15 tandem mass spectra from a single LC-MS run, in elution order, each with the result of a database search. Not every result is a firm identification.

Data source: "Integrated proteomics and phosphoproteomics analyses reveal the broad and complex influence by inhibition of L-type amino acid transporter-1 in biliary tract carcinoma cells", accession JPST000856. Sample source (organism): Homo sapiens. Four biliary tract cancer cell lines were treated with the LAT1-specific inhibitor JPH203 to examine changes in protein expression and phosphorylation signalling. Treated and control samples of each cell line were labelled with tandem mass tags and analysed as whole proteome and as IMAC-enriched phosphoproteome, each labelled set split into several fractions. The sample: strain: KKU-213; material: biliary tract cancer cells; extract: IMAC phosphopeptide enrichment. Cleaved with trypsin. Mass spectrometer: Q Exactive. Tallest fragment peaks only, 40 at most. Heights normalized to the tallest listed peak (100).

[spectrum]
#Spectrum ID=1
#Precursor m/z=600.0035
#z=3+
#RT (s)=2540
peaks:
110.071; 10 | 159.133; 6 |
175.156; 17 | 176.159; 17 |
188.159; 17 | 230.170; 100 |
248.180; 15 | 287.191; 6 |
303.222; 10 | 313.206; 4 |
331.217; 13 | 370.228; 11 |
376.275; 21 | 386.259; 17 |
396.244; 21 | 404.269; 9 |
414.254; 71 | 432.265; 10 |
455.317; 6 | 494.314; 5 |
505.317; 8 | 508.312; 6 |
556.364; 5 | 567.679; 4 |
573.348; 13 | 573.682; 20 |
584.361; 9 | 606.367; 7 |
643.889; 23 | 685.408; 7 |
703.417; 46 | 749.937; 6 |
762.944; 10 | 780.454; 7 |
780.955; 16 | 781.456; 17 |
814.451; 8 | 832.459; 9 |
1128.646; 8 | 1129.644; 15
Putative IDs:
1) (+229.16)-TT(+79.97)PK(+229.16)EPTEK(+229.16) | fairly high
Formula: C68[13C]12H136N14[15N]3O26P; Share of listed intensity explained: 53%
Labelled peaks: 230.170 (cleaved tag) | 414.254 (b2-H3PO4) | 703.417 (y4) | 643.889 (y7^2) | 376.275 (y1) | 331.217 (b1) | 303.222 (a1) | 584.361 (internal PK(+229.16)E) | 832.459 (y5) | 814.451 (y5-H2O) | 505.317 (y2) | 606.367 (y3) | 685.408 (y4-H2O)

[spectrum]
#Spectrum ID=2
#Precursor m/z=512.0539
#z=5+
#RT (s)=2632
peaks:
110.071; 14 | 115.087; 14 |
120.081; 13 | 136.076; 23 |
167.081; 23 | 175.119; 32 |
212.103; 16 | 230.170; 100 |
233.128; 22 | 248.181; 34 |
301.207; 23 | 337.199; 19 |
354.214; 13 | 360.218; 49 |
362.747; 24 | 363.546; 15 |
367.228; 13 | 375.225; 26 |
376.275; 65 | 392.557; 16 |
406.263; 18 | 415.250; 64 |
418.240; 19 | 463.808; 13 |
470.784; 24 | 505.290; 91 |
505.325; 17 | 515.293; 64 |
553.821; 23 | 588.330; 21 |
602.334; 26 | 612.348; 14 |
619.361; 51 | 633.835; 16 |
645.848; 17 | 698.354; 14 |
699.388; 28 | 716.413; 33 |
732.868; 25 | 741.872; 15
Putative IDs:
1) (+229.16)-HK(+229.16)SES(+79.97)PC(+57.02)ESPYPNEK(+229.16) | high
Formula: C99[13C]12H174N24[15N]3O37PS; Share of listed intensity explained: 52%; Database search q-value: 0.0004
Labelled peaks: 230.170 (cleaved tag) | 505.290 (b5-H3PO4^2) | 376.275 (y1) | 619.361 (y3) | 716.413 (y4) | 699.388 (y4-NH3) | 602.334 (y3-NH3) | 362.747 (b2^2) | 470.784 (b4^2) | 553.821 (b6-H3PO4^2) | 136.076 (immonium Y) | 406.263 (b3^2) | 633.835 (b7-H3PO4^2) | 212.103 (internal PN) | 741.872 (b9-H3PO4^2) | 698.354 (b8-H3PO4^2) | 110.071 (immonium H) | 367.228 (b1)

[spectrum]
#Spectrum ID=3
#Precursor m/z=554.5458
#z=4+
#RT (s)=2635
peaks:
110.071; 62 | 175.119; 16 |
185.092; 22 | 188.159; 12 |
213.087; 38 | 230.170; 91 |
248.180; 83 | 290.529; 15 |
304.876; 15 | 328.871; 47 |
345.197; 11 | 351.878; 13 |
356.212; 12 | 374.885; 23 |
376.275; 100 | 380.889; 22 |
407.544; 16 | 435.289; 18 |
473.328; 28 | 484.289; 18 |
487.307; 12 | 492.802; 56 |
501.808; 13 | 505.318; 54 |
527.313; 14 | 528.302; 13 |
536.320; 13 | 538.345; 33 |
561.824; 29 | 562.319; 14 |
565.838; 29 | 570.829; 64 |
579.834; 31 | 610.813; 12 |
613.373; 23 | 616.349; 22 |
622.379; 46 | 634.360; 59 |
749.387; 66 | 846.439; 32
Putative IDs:
1) (+229.16)-RK(+229.16)GS(+79.97)DSSIPDEEK(+229.16) | fairly high
2) (+229.16)-RK(+229.16)GSDS(+79.97)SIPDEEK(+229.16) | very low
Formula: C82[13C]12H159N21[15N]3O34P; Share of listed intensity explained: 43%
Labelled peaks (first sequence): 376.275 (y1) | 230.170 (cleaved tag) | 749.387 (y4) | 634.360 (y3) | 492.802 (b5-H3PO4^2) | 505.318 (y2) | 846.439 (y5) | 579.834 (b7-H3PO4^2) | 616.349 (y3-H2O) | 435.289 (b4-H3PO4^2) | 536.320 (b6-H3PO4^2) | 487.307 (y2-H2O)

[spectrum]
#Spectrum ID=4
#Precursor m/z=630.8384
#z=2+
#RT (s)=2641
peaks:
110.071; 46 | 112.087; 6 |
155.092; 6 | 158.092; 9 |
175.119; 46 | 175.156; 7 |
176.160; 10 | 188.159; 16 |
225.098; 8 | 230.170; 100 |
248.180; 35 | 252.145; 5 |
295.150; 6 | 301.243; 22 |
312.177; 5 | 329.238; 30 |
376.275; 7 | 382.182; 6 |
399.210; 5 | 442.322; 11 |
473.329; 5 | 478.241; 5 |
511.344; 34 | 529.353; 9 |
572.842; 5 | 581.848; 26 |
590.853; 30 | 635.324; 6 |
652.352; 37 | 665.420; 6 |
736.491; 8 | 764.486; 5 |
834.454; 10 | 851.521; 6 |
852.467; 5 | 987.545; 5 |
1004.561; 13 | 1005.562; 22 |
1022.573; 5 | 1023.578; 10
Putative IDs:
1) (+229.16)-VLS(+79.97)PGVSHR | high
Formula: C49[13C]4H91N15[15N]O17P; Share of listed intensity explained: 68%; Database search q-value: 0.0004
Labelled peaks: 230.170 (cleaved tag) | 175.119 (y1) | 110.071 (immonium H) | 652.352 (y6) | 511.344 (b3-H3PO4) | 329.238 (b1) | 581.848 (p-H3PO4^2) | 301.243 (a1) | 442.322 (b2) | 834.454 (y8-H3PO4) | 158.092 (y1-NH3) | 225.098 (internal SH) | 665.420 (b5-H3PO4) | 112.087 (immonium R-NH3) | 382.182 (y3-NH3) | 635.324 (y6-NH3) | 295.150 (y2-NH3) | 851.521 (b7-H3PO4) | 312.177 (y2) | 764.486 (b6-H3PO4) | 399.210 (y3) | 478.241 (internal PGVSH)

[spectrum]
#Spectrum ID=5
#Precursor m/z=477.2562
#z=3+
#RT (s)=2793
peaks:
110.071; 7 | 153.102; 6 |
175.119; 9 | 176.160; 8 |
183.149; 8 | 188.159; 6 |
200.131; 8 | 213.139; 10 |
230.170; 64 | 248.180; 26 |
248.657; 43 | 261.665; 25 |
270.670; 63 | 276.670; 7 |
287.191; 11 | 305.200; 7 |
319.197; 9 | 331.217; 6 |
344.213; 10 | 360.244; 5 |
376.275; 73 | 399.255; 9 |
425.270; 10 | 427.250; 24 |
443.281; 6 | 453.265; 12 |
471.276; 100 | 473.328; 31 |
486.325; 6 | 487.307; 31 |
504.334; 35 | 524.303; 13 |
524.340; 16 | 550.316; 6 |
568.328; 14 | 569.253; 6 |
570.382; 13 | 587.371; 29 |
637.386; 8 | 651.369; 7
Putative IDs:
1) (+229.16)-GTT(+79.97)PLM(+15.99)QK(+229.16) | medium
2) (+229.16)-GT(+79.97)TPLM(+15.99)QK(+229.16) | very low
Labelled peaks (first sequence): 471.276 (b3-H3PO4) | 376.275 (y1) | 230.170 (cleaved tag) | 504.334 (y2) | 487.307 (y2-NH3) | 587.371 (y3-CH4SO) | 568.328 (b4-H3PO4) | 287.191 (b1) | 651.369 (y3) | 486.325 (y2-H2O) | 569.253 (b3) | 360.244 (a2)

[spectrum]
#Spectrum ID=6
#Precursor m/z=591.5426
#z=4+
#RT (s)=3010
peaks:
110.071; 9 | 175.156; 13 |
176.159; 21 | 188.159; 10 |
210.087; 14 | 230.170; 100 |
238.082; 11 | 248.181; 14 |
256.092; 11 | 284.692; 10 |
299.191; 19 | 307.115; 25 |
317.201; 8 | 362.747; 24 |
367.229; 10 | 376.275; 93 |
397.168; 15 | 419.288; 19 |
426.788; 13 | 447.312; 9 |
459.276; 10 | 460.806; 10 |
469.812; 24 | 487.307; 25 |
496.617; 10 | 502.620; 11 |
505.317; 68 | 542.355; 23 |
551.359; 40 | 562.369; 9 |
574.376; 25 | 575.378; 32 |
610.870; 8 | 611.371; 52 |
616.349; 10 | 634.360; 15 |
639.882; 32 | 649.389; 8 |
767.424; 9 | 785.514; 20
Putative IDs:
1) (+229.16)-HK(+229.16)LTVS(+79.97)DGES(+79.97)GEEK(+229.16) | medium
2) (+229.16)-HK(+229.16)LT(+79.97)VSDGES(+79.97)GEEK(+229.16) | very low
Labelled peaks (first sequence): 230.170 (cleaved tag) | 376.275 (y1) | 505.317 (y2) | 611.371 (b7-H3PO4^2) | 639.882 (b8-H3PO4^2) | 487.307 (y2-H2O) | 469.812 (b4^2) | 362.747 (b2^2) | 419.288 (b3^2) | 634.360 (y3) | 616.349 (y3-H2O) | 460.806 (b4-H2O^2) | 367.229 (b1) | 110.071 (immonium H)

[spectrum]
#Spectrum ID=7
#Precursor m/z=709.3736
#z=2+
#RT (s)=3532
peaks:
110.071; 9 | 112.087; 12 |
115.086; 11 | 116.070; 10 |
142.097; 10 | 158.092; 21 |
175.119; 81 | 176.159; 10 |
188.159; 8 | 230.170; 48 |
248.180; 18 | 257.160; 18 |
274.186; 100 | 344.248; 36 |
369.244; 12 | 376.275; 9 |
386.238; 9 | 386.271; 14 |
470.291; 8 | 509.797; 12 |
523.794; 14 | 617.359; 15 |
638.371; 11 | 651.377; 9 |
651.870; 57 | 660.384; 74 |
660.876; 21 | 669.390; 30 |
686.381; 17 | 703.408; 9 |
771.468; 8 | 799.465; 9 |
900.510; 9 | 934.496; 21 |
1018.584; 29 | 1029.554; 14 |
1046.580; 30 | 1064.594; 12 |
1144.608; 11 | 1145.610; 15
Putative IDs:
1) (+229.16)-RTFS(+79.97)LTEVR | fairly high
Formula: C56[13C]4H102N16[15N]O20P; Share of listed intensity explained: 55%
Labelled peaks: 274.186 (y2) | 175.119 (y1) | 660.384 (p-H3PO4^2) | 230.170 (cleaved tag) | 1046.580 (b7-H3PO4) | 158.092 (y1-NH3) | 934.496 (y8-H3PO4) | 257.160 (y2-NH3) | 686.381 (y6-H3PO4) | 617.359 (y5) | 386.271 (b1) | 523.794 (b7-H3PO4^2) | 112.087 (immonium R-NH3) | 703.408 (b4-H3PO4) | 470.291 (b2-NH3)

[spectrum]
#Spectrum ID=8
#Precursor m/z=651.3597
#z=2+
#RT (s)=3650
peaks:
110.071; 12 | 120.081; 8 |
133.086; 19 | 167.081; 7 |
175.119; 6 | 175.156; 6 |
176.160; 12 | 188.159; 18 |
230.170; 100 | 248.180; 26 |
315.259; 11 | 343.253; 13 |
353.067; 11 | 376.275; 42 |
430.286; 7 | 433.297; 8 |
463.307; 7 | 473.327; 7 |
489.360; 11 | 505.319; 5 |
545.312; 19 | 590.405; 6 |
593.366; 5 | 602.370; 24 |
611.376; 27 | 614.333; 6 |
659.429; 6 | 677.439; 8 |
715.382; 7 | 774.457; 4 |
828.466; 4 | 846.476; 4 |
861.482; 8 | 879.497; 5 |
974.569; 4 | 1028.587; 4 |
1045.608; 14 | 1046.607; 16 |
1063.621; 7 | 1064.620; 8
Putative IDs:
1) (+229.16)-ISDS(+79.97)TLK(+229.16) | fairly high
Formula: C48[13C]8H99N10[15N]2O20P; Share of listed intensity explained: 51%
Labelled peaks: 230.170 (cleaved tag) | 376.275 (y1) | 602.370 (p-H3PO4^2) | 545.312 (b3) | 343.253 (b1) | 489.360 (y2) | 315.259 (a1) | 861.482 (y6-H3PO4) | 430.286 (b2) | 715.382 (b5-H3PO4) | 614.333 (b4-H3PO4) | 590.405 (y3) | 659.429 (y4-H3PO4) | 774.457 (y5-H3PO4) | 828.466 (b6-H3PO4)

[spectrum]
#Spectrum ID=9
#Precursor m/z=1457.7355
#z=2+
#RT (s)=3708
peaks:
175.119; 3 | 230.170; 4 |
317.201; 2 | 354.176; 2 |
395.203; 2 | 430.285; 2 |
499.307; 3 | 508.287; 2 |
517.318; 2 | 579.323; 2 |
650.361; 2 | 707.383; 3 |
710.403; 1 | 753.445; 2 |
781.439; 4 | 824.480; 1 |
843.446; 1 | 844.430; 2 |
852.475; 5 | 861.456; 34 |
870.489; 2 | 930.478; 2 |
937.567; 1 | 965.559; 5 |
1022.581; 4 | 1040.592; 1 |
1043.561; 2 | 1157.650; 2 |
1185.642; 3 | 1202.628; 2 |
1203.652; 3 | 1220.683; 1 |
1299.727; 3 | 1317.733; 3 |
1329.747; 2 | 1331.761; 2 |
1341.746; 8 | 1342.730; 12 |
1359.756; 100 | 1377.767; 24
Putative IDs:
1) (+229.16)-FMAANPS(+79.97)K(+229.16)ISYEPITTT(+79.97)LRR | very low
2) (+229.16)-FMAANPS(+79.97)K(+229.16)ISYEPITT(+79.97)TLRR | very low
3) (+229.16)-FMAANPS(+79.97)K(+229.16)ISYEPIT(+79.97)TTLRR | very low
4) (+229.16)-FMAANPS(+79.97)K(+229.16)IS(+79.97)YEPITTTLRR | very low
Labelled peaks (first sequence): 861.456 (b6) | 175.119 (y1) | 579.323 (b3) | 930.478 (b7-H3PO4) | 508.287 (b2) | 844.430 (b6-NH3) | 650.361 (b4) | 843.446 (b6-H2O)

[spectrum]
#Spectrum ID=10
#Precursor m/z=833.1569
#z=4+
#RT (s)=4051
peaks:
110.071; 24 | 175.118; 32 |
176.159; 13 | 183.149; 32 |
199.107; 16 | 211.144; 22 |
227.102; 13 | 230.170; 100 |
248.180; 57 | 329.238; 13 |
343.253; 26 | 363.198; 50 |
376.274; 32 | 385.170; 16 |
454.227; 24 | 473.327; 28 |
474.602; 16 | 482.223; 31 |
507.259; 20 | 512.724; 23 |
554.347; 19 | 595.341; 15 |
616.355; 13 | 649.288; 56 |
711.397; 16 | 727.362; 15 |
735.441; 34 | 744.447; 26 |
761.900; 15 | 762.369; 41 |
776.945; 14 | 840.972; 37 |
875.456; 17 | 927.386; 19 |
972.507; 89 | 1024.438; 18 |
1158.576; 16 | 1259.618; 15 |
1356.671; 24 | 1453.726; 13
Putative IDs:
1) (+229.16)-DGRGS(+79.97)EK(+229.16)S(+79.97)VTIQPPTGEPLLGNDSTR | very low
2) (+229.16)-DGRGSEK(+229.16)S(+79.97)VT(+79.97)IQPPTGEPLLGNDSTR | very low
3) (+229.16)-DGRGS(+79.97)EK(+229.16)SVT(+79.97)IQPPTGEPLLGNDSTR | very low
Labelled peaks (first sequence): 230.170 (cleaved tag) | 972.507 (y9) | 649.288 (y6) | 363.198 (y3) | 762.369 (y7) | 175.118 (y1) | 482.223 (internal PPTGE) | 1356.671 (y13) | 875.456 (y8) | 385.170 (internal PTGE) | 1158.576 (y11) | 727.362 (y14^2) | 1259.618 (y12) | 1453.726 (y14)

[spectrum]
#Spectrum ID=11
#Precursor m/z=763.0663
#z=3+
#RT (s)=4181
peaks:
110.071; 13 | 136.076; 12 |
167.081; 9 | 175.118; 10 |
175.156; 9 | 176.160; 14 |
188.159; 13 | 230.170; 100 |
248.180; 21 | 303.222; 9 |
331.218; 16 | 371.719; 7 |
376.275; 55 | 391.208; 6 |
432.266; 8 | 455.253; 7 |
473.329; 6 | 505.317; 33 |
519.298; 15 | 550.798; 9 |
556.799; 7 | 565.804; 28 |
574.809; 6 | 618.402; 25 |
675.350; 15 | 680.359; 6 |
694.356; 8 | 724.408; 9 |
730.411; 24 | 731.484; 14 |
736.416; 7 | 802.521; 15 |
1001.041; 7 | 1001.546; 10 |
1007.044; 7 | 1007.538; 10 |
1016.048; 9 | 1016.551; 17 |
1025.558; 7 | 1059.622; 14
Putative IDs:
1) (+229.16)-TTSSS(+79.97)LRADQEALLEK(+229.16) | low
2) (+229.16)-TTSS(+79.97)SLRADQEALLEK(+229.16) | low
Labelled peaks (first sequence): 230.170 (cleaved tag) | 376.275 (y1) | 505.317 (y2) | 565.804 (b9-H3PO4^2) | 618.402 (y3) | 730.411 (p-H3PO4^3) | 331.218 (b1) | 802.521 (y5) | 519.298 (b3) | 675.350 (b5-H3PO4) | 731.484 (y4) | 1059.622 (y7) | 303.222 (a1) | 694.356 (b11-H3PO4^2) | 432.266 (b2)

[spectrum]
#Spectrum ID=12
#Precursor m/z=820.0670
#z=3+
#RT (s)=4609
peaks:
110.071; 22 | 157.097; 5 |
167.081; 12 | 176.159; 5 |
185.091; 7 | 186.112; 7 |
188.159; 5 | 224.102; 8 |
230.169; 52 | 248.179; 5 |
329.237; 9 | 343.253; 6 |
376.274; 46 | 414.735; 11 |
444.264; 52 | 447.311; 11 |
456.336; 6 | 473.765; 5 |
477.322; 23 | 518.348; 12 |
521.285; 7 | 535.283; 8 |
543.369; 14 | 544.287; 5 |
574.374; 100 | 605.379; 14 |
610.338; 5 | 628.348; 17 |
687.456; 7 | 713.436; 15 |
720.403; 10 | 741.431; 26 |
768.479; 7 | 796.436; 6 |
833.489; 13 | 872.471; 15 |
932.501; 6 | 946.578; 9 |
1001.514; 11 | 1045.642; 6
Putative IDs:
1) (+229.16)-LLSPQMS(+79.97)GEEEDSDLAAK(+229.16) | fairly high
Formula: C95[13C]8H171N22[15N]2O40PS; Share of listed intensity explained: 27%; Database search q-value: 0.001
Labelled peaks: 230.169 (cleaved tag) | 376.274 (y1) | 543.369 (b3) | 833.489 (y6) | 518.348 (y3) | 447.311 (y2) | 768.479 (b5) | 456.336 (b2) | 343.253 (b1)

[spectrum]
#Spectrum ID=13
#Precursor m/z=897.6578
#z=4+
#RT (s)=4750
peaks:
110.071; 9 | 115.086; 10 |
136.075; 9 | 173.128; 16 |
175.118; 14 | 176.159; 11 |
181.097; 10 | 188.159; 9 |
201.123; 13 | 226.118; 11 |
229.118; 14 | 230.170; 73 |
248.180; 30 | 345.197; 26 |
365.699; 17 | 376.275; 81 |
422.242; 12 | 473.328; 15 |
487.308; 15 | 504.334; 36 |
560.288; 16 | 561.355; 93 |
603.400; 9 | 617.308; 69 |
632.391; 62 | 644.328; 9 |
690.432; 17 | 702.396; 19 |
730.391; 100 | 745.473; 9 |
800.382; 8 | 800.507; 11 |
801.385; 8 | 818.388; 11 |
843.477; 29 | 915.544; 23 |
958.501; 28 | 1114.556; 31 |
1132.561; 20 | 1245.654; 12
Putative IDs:
1) (+229.16)-DSQGLLDSSLMAS(+79.97)GTASRSEDEES(+79.97)LAGQK(+229.16) | very low
2) (+229.16)-DSQGLLDSSLMAS(+79.97)GTASRS(+79.97)EDEESLAGQK(+229.16) | very low
3) (+229.16)-DSQGLLDSSLMAS(+79.97)GTAS(+79.97)RSEDEESLAGQK(+229.16) | very low
4) (+229.16)-DSQGLLDSSLMASGTASRS(+79.97)EDEES(+79.97)LAGQK(+229.16) | very low
Labelled peaks (first sequence): 730.391 (b5) | 561.355 (y3) | 376.275 (y1) | 230.170 (cleaved tag) | 617.308 (b4) | 632.391 (y4) | 504.334 (y2) | 1114.556 (b9-H2O) | 843.477 (b6) | 958.501 (b7) | 345.197 (b1) | 1132.561 (b9) | 702.396 (a5) | 173.128 (internal SL-CO) | 560.288 (b3) | 487.308 (y2-NH3) | 229.118 (internal LD) | 201.123 (internal SL) | 1245.654 (b10) | 745.473 (y5)

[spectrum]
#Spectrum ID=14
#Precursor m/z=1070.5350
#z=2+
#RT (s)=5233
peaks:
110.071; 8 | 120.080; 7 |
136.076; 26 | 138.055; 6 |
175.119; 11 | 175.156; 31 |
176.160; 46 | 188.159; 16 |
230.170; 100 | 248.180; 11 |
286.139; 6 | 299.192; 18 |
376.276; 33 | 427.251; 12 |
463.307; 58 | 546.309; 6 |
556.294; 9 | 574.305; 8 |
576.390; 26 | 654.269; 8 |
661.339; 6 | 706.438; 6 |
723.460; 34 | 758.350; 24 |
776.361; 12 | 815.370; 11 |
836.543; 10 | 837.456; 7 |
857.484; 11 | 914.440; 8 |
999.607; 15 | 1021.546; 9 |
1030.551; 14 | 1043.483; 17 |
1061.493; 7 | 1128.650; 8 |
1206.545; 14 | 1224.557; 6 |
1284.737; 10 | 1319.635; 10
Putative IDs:
1) (+229.16)-S(+79.97)QESDGVEYIFISK(+229.16) | high
Formula: C87[13C]8H149N18[15N]2O33P; Share of listed intensity explained: 67%
Labelled peaks: 230.170 (cleaved tag) | 463.307 (y2) | 723.460 (y4) | 376.276 (y1) | 576.390 (y3) | 136.076 (immonium Y) | 758.350 (b5-H3PO4) | 1043.483 (b8-H3PO4) | 999.607 (y6) | 1206.545 (b9-H3PO4) | 427.251 (b2-H3PO4) | 815.370 (b6-H3PO4) | 836.543 (y5) | 1319.635 (b10-H3PO4) | 1284.737 (y9) | 1021.546 (p-H3PO4^2) | 556.294 (b3-H3PO4) | 914.440 (b7-H3PO4) | 654.269 (b3) | 1128.650 (y7) | 120.080 (immonium F) | 706.438 (y4-NH3) | 286.139 (internal GVE)

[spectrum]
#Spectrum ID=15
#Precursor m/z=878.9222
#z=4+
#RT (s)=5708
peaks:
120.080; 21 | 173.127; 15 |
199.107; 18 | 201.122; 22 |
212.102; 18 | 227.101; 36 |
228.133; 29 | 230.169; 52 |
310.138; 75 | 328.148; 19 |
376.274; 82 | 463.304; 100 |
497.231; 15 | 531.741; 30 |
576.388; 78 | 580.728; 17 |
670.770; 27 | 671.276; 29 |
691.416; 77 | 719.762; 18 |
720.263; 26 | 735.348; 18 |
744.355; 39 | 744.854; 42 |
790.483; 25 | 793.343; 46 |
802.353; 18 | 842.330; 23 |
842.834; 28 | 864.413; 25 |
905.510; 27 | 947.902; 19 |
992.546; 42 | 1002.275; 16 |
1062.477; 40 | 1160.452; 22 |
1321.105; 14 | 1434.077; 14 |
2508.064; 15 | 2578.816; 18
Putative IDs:
1) (+229.16)-ENQGS(+79.97)HES(+79.97)PTLNPETVAINLSDVDLSK(+229.16) | fairly high
Formula: C137[13C]8H238N36[15N]2O58P2; Share of listed intensity explained: 72%; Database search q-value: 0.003
Labelled peaks: 463.304 (y2) | 376.274 (y1) | 576.388 (y3) | 691.416 (y4) | 310.138 (internal PET-H2O) | 230.169 (cleaved tag) | 793.343 (b12-H3PO4^2) | 992.546 (y7) | 227.101 (internal PE) | 228.133 (internal LN) | 842.834 (b12^2+i) | 905.510 (y6) | 720.263 (b10-H2O^2+i) | 864.413 (b6-H3PO4) | 790.483 (y5) | 842.330 (b12^2) | 1160.452 (b8-H3PO4) | 201.122 (internal TV) | 328.148 (internal PET) | 719.762 (b10-H2O^2) | 212.102 (internal NP) | 199.107 (internal PT) | 580.728 (b8-H3PO4^2) | 173.127 (internal TV-CO) | 497.231 (b7-H3PO4^2)